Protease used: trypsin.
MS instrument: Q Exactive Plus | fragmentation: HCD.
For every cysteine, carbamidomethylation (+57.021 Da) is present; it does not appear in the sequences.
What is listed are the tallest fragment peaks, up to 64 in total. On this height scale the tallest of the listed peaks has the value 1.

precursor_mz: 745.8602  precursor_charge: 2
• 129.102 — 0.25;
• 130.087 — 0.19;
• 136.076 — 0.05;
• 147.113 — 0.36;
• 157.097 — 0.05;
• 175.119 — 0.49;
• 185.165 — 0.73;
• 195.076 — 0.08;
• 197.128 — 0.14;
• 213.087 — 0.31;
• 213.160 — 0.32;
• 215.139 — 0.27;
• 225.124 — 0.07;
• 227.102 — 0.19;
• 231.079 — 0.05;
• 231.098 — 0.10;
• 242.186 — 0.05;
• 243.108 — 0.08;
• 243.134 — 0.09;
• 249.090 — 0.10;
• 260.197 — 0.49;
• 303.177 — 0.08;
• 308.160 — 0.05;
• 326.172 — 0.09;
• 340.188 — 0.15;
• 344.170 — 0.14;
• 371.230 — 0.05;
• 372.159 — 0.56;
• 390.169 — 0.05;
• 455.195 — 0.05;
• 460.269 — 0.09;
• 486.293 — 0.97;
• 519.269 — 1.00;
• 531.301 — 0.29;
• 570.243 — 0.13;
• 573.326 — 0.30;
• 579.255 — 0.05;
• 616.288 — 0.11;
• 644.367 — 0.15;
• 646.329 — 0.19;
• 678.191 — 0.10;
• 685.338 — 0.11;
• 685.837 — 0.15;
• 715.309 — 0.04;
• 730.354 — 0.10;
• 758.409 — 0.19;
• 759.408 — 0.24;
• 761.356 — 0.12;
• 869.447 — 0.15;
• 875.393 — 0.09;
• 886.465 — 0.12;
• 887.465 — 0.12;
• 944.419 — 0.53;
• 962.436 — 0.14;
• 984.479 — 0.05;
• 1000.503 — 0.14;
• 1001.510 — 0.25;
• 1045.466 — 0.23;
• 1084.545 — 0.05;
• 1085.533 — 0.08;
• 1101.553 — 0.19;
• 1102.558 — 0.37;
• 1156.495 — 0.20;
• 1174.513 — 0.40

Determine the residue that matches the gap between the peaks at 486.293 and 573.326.
The separation is 87.033, consistent with serine (S) at residue mass 87.032.

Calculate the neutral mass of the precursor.
1489.706 Da. Working: subtract the proton mass 1.00728 from the m/z, then multiply by 2.

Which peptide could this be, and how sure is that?
- ELM[+15.9949]TNQNASPELK (99%)

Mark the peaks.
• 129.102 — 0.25 y1-18;
• 130.087 — 0.19 y1-17;
• 136.076 — 0.05 ?;
• 147.113 — 0.36 y1;
• 157.097 — 0.05 ?;
• 175.119 — 0.49 ?;
• 185.165 — 0.73 ?;
• 195.076 — 0.08 ?;
• 197.128 — 0.14 ?;
• 213.087 — 0.31 ?;
• 213.160 — 0.32 ?;
• 215.139 — 0.27 a2;
• 225.124 — 0.07 b2-18;
• 227.102 — 0.19 ?;
• 231.079 — 0.05 ?;
• 231.098 — 0.10 ?;
• 242.186 — 0.05 y2-18;
• 243.108 — 0.08 ?;
• 243.134 — 0.09 b2;
• 249.090 — 0.10 ?;
• 260.197 — 0.49 y2;
• 303.177 — 0.08 ?;
• 308.160 — 0.05 ?;
• 326.172 — 0.09 b3-64;
• 340.188 — 0.15 internal PEL;
• 344.170 — 0.14 ?;
• 371.230 — 0.05 y3-18;
• 372.159 — 0.56 b3-18;
• 390.169 — 0.05 b3;
• 455.195 — 0.05 ?;
• 460.269 — 0.09 ?;
• 486.293 — 0.97 y4;
• 519.269 — 1.00 ?;
• 531.301 — 0.29 ?;
• 570.243 — 0.13 ?;
• 573.326 — 0.30 y5;
• 579.255 — 0.05 ?;
• 616.288 — 0.11 y11-17(2+);
• 644.367 — 0.15 y6;
• 646.329 — 0.19 ?;
• 678.191 — 0.10 ?;
• 685.338 — 0.11 ?;
• 685.837 — 0.15 ?;
• 715.309 — 0.04 b6-18;
• 730.354 — 0.10 ?;
• 758.409 — 0.19 y7;
• 759.408 — 0.24 ?;
• 761.356 — 0.12 ?;
• 869.447 — 0.15 y8-17;
• 875.393 — 0.09 ?;
• 886.465 — 0.12 y8;
• 887.465 — 0.12 y8 iso1;
• 944.419 — 0.53 ?;
• 962.436 — 0.14 ?;
• 984.479 — 0.05 ?;
• 1000.503 — 0.14 y9;
• 1001.510 — 0.25 ?;
• 1045.466 — 0.23 ?;
• 1084.545 — 0.05 ?;
• 1085.533 — 0.08 ?;
• 1101.553 — 0.19 y10;
• 1102.558 — 0.37 ?;
• 1156.495 — 0.20 ?;
• 1174.513 — 0.40 ?

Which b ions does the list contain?
b2 and b3.

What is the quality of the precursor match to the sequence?
theoretical_mz=745.8614; error=-1.6 ppm.